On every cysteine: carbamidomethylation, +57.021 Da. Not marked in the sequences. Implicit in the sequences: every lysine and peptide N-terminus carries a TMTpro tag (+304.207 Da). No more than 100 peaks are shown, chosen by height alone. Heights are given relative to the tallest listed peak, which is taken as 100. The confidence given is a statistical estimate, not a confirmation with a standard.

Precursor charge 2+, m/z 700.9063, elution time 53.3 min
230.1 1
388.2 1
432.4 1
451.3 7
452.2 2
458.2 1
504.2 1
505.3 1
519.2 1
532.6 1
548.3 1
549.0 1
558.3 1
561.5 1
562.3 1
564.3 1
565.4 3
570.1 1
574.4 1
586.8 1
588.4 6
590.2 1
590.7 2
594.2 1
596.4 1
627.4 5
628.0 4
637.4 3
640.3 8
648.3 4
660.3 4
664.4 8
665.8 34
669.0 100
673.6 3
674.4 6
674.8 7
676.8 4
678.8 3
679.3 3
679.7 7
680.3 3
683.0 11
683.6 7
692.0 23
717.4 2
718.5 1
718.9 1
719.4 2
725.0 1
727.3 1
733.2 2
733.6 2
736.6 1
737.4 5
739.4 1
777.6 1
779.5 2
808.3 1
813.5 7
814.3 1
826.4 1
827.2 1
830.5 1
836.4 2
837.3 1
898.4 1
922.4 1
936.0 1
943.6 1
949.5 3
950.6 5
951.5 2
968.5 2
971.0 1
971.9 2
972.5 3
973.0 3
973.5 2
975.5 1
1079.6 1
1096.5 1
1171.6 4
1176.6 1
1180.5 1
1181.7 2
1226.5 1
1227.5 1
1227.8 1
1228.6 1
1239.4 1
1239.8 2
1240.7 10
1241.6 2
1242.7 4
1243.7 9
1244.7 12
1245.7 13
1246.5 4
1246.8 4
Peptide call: M[+15.9949]GIDVNK
Match confidence: 90%
Lower-ranked matches: none
Molecular formula: C48[13C]14H107N11[15N]4O18S
Calculated monoisotopic mass: 1399.7990 Da
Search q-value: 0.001
Source protein: DUF2510 domain-containing protein (KY5_7023c, A0A291QK07)
Position in protein: 296-302
Organism: Streptomyces formicae
Observed mass: 1399.798 Da
Fragment ions: 451.3 is y1, 565.4 is y2, 664.4 is y3, 692.0 is prec-H2O++, 719.4 is b4-H2O, 737.4 is b4, 836.4 is b5, 837.3 is b5 13C, 949.5 is y6, 950.6 is b6, 951.5 is b6 13C

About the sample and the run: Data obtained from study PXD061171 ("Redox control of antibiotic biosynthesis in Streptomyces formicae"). Sample origin: Streptomyces formicae. Sample conditions: material: whole-cell biomass; medium: SFM agar; time: 5 days growth. The digestion used trypsin. The mass spectrometer used was Orbitrap Eclipse, with CID as the fragmentation method. Expect fragment mass errors of up to 0.5 m/z.